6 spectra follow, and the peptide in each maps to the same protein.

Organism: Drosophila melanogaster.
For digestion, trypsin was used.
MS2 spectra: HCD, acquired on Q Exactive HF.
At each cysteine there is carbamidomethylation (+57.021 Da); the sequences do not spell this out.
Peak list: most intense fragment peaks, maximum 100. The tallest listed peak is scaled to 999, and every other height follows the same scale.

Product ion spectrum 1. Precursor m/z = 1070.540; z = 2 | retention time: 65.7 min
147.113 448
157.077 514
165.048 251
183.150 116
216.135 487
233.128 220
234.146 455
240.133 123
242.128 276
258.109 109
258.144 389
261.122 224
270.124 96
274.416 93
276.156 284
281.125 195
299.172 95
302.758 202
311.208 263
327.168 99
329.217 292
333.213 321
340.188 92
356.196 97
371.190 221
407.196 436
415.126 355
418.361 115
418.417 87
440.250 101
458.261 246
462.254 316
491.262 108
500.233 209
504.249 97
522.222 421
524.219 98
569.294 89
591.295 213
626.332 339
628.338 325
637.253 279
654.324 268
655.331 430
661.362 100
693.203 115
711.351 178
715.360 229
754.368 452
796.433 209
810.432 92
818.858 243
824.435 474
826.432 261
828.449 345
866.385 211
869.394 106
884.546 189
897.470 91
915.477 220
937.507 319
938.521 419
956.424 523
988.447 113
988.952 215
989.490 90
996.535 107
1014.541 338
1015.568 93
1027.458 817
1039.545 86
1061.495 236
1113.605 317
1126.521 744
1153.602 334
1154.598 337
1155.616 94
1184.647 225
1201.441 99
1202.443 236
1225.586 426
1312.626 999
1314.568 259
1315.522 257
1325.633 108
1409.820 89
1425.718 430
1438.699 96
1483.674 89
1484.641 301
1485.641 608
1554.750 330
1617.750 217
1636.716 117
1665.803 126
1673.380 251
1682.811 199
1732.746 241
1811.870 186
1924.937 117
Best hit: SKLEQELSVVASDYEEVSK - 99%
Ion assignments:
  147.11 y1
  216.14 b2
  234.15 y2
  240.13 int(VAS-H2O)
  258.11 int(EQ)
  258.14 int(VAS)
  311.21 b3-H2O
  329.22 b3
  333.21 y3
  371.19 int(LEQ)
  440.25 b4-H2O
  458.26 b4
  462.25 y4
  500.23 int(LEQE)
  569.29 b5-NH3
  591.30 y5
  715.36 b6
  754.37 y6
  810.43 b7-H2O
  828.45 b7
  869.39 y7
  897.47 b8-H2O
  915.48 b8
  956.42 y8
  988.95 b18-NH3(2+)
  996.54 b9-H2O
  1014.54 b9
  1027.46 y9
  1113.61 b10
  1126.52 y10
  1184.65 b11
  1225.59 y11
  1312.63 y12
  1425.72 y13
  1554.75 y14
  1665.80 y15-NH3
  1682.81 y15
  1811.87 y16
  1924.94 y17

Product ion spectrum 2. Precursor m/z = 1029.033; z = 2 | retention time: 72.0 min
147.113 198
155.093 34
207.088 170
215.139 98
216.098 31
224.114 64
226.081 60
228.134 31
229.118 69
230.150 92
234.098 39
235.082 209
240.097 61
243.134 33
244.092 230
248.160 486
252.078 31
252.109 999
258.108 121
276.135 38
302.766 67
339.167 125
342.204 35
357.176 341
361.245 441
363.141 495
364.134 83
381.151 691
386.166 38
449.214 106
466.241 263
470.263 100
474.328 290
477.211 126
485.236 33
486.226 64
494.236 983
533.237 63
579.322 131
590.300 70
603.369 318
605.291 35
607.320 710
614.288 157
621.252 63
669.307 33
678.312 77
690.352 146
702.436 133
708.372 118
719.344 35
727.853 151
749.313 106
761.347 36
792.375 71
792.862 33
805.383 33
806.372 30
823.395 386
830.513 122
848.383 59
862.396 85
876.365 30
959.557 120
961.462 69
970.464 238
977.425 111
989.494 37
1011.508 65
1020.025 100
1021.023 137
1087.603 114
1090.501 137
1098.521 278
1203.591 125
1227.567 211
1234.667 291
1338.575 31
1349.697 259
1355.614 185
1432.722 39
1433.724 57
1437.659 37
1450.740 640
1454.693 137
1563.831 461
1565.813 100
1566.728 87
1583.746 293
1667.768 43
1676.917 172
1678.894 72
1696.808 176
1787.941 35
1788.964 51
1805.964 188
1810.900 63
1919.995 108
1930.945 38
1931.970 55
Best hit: HNEIITDFQEQVEILTK - 99%
Ion assignments:
  147.11 y1
  215.14 int(IT)
  216.10 int(NE-CO)
  224.11 a2
  226.08 int(NE-H2O)
  228.13 int(QV)
  229.12 int(VE)
  230.15 y2-H2O
  234.10 b2-H2O
  235.08 b2-NH3
  240.10 int(QE-H2O)
  243.13 int(EI)
  244.09 int(NE)
  248.16 y2
  252.11 b2
  258.11 int(QE)
  276.14 int(FQ)
  339.17 int(NEI-H2O)
  342.20 int(VEI)
  357.18 int(NEI)
  361.25 y3
  363.14 b3-H2O
  381.15 b3
  386.17 int(QEQ)
  466.24 a4
  470.26 int(NEII)
  474.33 y4
  477.21 b4-NH3
  485.24 int(QEQV)
  494.24 b4
  533.24 int(FQEQ)
  579.32 a5
  590.30 b5-NH3
  603.37 y5
  607.32 b5
  614.29 b10(2+)
  669.31 b11-H2O(2+)
  678.31 b11(2+)
  690.35 b6-H2O
  702.44 y6
  708.37 b6
  719.34 b12-NH3(2+)
  727.85 b12(2+)
  792.38 b13(2+)
  805.38 b7-H2O
  806.37 b7-NH3
  823.40 b7
  970.46 b8
  1020.03 prec-H2O(2+)
  1087.60 y9
  1098.52 b9
  1227.57 b10
  1234.67 y10
  1349.70 y11
  1355.61 b11
  1432.72 y12-H2O
  1433.72 y12-NH3
  1437.66 b12-NH3
  1450.74 y12
  1454.69 b12
  1563.83 y13
  1566.73 b13-NH3
  1583.75 b13
  1676.92 y14
  1696.81 b14
  1787.94 y15-H2O
  1805.96 y15
  1920.00 y16

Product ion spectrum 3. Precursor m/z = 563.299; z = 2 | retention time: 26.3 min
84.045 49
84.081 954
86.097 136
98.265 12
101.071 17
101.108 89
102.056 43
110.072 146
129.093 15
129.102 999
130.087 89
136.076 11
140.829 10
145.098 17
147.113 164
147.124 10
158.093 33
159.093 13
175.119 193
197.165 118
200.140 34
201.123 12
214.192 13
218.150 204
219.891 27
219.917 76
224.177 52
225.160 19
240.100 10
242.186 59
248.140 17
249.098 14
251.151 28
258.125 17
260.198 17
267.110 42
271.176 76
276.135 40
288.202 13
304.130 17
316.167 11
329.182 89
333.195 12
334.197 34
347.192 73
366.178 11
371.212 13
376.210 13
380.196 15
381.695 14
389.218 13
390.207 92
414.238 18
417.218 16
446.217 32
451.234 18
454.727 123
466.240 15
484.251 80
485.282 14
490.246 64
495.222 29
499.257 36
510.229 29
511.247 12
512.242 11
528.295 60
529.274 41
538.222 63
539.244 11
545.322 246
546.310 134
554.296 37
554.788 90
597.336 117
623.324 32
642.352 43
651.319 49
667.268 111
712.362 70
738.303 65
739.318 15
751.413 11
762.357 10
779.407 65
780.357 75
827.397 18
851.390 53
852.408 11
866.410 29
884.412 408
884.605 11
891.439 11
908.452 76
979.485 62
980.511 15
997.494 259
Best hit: KLGDDLHEAK - 99%
Ion assignments:
  84.05 E-H2O immonium
  84.08 K-NH3 immonium
  86.10 L/I immonium
  101.11 a1
  102.06 E immonium
  110.07 H immonium
  129.10 y1-H2O
  130.09 y1-NH3
  147.11 y1
  200.14 y2-H2O
  201.12 y2-NH3
  214.19 a2
  218.15 y2
  224.18 b2-H2O
  225.16 b2-NH3
  242.19 b2
  249.10 int(HE-H2O)
  251.15 int(LH)
  267.11 int(HE)
  329.18 y3-H2O
  347.19 y3
  366.18 int(DLH)
  380.20 int(LHE)
  381.70 b7-NH3(2+)
  390.21 b7(2+)
  414.24 b4
  446.22 b8-NH3(2+)
  451.23 int(LHEA)
  454.73 b8(2+)
  466.24 y4-H2O
  484.25 y4
  490.25 b9(2+)
  495.22 int(DLHE)
  499.26 y9(2+)
  511.25 b5-H2O
  554.30 prec-H2O(2+)
  554.79 prec-NH3(2+)
  597.34 y5
  642.35 b6
  712.36 y6
  751.41 a7
  779.41 b7
  827.40 y7
  866.41 y8-H2O
  884.41 y8
  908.45 b8
  979.49 b9
  997.49 y9

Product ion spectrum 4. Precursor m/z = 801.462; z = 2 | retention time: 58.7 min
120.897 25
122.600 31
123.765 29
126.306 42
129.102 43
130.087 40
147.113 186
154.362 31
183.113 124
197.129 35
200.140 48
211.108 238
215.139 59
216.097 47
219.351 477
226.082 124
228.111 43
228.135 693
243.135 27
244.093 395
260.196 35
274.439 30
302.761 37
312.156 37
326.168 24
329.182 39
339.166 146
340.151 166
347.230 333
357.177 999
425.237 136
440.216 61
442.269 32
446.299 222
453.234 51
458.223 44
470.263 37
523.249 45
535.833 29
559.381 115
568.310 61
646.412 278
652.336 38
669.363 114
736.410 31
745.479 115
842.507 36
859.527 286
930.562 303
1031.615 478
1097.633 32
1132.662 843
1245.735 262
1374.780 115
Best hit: INELTTANVSLVSIK - 99%
Ion assignments:
  129.10 y1-H2O
  130.09 y1-NH3
  147.11 y1
  197.13 int(LT-H2O)
  200.14 a2
  211.11 b2-NH3
  215.14 int(LT)
  216.10 int(NE-CO)
  226.08 int(NE-H2O)
  228.14 b2
  243.14 int(EL)
  244.09 int(NE)
  260.20 y2
  329.18 a3
  339.17 b3-H2O
  340.15 b3-NH3
  347.23 y3
  357.18 b3
  442.27 a4
  446.30 y4
  453.23 b4-NH3
  458.22 int(NELT)
  470.26 b4
  559.38 y5
  646.41 y6
  736.41 y14-NH3(2+)
  745.48 y7
  842.51 y8-NH3
  859.53 y8
  930.56 y9
  1031.62 y10
  1132.66 y11
  1245.74 y12
  1374.78 y13

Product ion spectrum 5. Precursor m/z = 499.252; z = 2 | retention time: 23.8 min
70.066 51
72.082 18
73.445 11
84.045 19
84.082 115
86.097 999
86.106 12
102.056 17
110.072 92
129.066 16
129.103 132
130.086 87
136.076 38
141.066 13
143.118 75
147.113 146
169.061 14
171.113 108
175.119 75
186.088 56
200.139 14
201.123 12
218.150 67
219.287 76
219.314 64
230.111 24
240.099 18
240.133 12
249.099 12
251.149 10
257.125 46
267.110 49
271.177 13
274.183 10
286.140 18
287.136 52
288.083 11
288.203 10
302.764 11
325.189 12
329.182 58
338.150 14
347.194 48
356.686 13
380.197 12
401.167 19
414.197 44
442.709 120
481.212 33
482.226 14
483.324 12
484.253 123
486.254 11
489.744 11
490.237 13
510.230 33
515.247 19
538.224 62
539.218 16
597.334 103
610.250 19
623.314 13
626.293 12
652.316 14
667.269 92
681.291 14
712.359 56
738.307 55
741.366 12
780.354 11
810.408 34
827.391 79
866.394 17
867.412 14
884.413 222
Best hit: LGDDLHEAK - 99%
Ion assignments:
  84.05 E-H2O immonium
  84.08 K-NH3 immonium
  86.10 L/I immonium
  102.06 E immonium
  110.07 H immonium
  129.10 y1-H2O
  130.09 y1-NH3
  143.12 a2
  147.11 y1
  171.11 b2
  200.14 y2-H2O
  201.12 y2-NH3
  218.15 y2
  249.10 int(HE-H2O)
  251.15 int(LH)
  267.11 int(HE)
  286.14 b3
  288.08 int(GDD)
  329.18 y3-H2O
  347.19 y3
  356.69 y6(2+)
  401.17 b4
  414.20 y7(2+)
  442.71 y8(2+)
  484.25 y4
  597.33 y5
  712.36 y6
  780.35 b7
  827.39 y7
  866.39 y8-H2O
  884.41 y8

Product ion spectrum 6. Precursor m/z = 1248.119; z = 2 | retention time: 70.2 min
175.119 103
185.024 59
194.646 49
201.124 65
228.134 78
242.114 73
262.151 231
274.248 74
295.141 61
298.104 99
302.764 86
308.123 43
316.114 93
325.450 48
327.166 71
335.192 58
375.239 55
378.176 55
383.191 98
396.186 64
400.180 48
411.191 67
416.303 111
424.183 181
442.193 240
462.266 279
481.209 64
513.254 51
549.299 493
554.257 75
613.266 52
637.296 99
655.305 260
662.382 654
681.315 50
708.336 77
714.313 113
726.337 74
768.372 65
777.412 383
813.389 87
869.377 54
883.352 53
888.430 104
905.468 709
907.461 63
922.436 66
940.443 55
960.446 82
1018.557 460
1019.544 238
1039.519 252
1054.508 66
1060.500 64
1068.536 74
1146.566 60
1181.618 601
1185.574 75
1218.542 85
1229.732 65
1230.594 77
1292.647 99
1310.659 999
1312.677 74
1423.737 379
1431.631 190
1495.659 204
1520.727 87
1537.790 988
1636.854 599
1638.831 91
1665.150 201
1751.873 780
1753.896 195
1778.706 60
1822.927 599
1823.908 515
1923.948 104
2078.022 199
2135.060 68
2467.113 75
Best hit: ATSTGPGTADVNIEYIQDLSSLSR - 99%
Ion assignments:
  175.12 y1
  201.12 int(LS)
  228.13 int(NI)
  242.11 b3-H2O
  262.15 y2
  327.17 int(PGTA)
  375.24 y3
  400.18 b5-H2O
  442.19 int(PGTAD)
  462.27 y4
  549.30 y5
  554.26 b7-H2O
  655.31 b8-H2O
  662.38 y6
  726.34 b9-H2O
  777.41 y7
  888.43 y8-NH3
  905.47 y8
  940.44 b11-H2O
  1018.56 y9
  1039.52 y19(2+)
  1181.62 y10
  1185.57 b13
  1292.65 y11-H2O
  1310.66 y11
  1423.74 y12
  1537.79 y13
  1636.85 y14
  1751.87 y15
  1822.93 y16
  1923.95 y17
  2078.02 y19
  2135.06 y20

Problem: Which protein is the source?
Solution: Paramyosin, long form (Prm, P35415).

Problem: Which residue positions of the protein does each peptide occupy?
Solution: ATSTGPGTADVNIEYIQDLSSLSR (16-39), HNEIITDFQEQVEILTK (125-141), KLGDDLHEAK (433-442), LGDDLHEAK (434-442), INELTTANVSLVSIK (643-657), SKLEQELSVVASDYEEVSK (658-676).

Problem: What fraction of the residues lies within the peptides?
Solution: They cover 85 of 879 residues (10%).